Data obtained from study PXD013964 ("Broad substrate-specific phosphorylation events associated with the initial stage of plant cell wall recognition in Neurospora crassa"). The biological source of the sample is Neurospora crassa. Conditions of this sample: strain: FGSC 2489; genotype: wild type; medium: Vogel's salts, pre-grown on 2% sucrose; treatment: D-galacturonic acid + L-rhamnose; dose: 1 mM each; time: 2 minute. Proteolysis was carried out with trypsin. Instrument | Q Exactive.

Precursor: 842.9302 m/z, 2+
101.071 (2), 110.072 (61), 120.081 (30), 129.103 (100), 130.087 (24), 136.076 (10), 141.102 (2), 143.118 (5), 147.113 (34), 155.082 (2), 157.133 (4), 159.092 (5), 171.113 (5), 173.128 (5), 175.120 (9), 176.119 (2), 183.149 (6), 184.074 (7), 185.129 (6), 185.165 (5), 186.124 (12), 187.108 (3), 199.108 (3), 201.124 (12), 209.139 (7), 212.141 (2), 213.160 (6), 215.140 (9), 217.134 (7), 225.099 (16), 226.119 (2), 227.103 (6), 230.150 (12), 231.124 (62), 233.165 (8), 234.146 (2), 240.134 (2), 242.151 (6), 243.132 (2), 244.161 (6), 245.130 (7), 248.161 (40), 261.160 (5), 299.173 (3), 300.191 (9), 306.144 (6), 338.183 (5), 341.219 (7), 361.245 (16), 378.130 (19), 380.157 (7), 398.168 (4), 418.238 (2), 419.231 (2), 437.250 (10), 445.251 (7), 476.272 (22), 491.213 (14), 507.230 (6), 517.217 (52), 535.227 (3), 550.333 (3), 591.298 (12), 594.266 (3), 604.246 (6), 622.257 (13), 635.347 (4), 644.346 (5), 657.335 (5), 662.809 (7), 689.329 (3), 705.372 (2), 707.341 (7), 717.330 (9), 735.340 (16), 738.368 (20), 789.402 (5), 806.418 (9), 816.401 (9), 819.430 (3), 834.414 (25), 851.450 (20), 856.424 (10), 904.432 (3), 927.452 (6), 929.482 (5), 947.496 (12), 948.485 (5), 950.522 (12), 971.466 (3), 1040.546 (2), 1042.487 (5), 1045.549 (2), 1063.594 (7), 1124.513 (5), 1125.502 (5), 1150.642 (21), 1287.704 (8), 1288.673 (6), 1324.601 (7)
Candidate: DN(-nh3)GKHSLVIFDDLTK
Reliability: 70%
Alternatives: none in contention
Observed mass: 1683.846 Da
Peaks accounted for:
y1	147.113
y2	248.161
y3	361.245
y4	476.272
y5	591.298
y6	738.368
y7	851.450
y8	950.522
y9	1063.594
y10	1150.642
y11	1287.704
y11^2	644.346
b4	398.168
b5	535.227
b6	622.257
b7	735.340
b8	834.414
b9	947.496
b12	1324.601
b12^2	662.809
y1-H2O	129.103
y1-NH3	130.087
y2-H2O	230.150
y11-H2O^2	635.347
b4-H2O	380.157
b5-H2O	517.217
b6-H2O	604.246
b7-H2O	717.330
b8-H2O	816.401
b9-H2O	929.482
a5	507.230
a6	594.266
a8	806.418
internal-SL-CO	173.128
internal-LV-CO	185.165
internal-GK	186.124
internal-SL	201.124
internal-LV	213.160
internal-LT	215.140
internal-HS	225.099
internal-IF-CO	233.165
internal-IF	261.160
internal-SLV	300.191
internal-HSL	338.183
internal-FDD	378.130
internal-HSLV	437.250
internal-IFDD	491.213
immonium H	110.072
immonium F	120.081